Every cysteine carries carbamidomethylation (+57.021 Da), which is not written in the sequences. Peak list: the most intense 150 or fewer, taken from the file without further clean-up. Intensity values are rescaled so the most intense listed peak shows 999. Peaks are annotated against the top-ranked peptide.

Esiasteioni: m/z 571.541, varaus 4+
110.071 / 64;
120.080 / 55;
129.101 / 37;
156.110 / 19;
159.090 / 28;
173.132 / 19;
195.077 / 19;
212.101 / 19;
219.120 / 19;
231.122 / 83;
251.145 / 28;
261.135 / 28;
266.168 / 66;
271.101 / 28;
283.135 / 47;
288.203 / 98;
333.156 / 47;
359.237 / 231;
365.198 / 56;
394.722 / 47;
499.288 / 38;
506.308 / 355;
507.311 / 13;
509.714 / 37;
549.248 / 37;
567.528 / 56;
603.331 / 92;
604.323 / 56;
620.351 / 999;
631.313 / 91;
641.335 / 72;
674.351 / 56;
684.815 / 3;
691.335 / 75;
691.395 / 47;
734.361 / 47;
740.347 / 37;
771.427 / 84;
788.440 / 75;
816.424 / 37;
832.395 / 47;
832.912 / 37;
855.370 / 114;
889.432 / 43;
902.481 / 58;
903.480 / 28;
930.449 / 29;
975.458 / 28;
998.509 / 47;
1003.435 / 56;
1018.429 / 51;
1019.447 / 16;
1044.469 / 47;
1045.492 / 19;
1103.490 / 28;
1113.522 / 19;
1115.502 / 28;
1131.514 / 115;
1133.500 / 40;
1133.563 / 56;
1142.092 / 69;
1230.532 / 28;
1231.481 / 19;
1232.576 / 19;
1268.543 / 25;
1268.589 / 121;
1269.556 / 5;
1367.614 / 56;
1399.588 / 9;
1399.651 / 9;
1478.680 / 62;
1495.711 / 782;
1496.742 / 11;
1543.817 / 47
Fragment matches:
110.07  imm H
120.08  imm F
159.09  imm W
212.10  internal-NP
288.20  y2
333.16  internal-ANF
359.24  y3
394.72  y7 2+
506.31  y4
507.31  y4 isotope
509.71  b8 2+
549.25  b4-NH3
603.33  y5-NH3
620.35  y5
674.35  y6-NH3
691.34  b11 2+
691.40  y6
740.35  b6
771.43  y7-NH3
788.44  y7
832.40  b14 2+
855.37  b7
889.43  b15 2+
902.48  y8
903.48  y8 isotope
1018.43  b8
1113.52  b9-H2O
1131.51  b9
1268.59  b10
1478.68  b12-NH3
1495.71  b12
1543.82  y13
Rank 1: KHWNSSDYLHLNPANFAIR [0.99]
PTMs: none | Calculated monoisotopic mass: 2282.1345 Da | Bond coverage: 12 of 18 | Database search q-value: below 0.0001 | Observed mass: 2282.135 Da

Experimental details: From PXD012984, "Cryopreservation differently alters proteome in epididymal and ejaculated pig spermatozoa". Origin (species): Sus scrofa domesticus. The study compares the proteome of fresh and frozen-thawed boar spermatozoa taken from the cauda epididymis and from the ejaculate of the same boars, which differ in how well they survive freezing. Four sperm sources (fresh and frozen-thawed, epididymal and ejaculated) were quantified by SWATH with three technical replicates each. Sample details: material: spermatozoa. Proteolysis: trypsin. Run on TripleTOF 5600.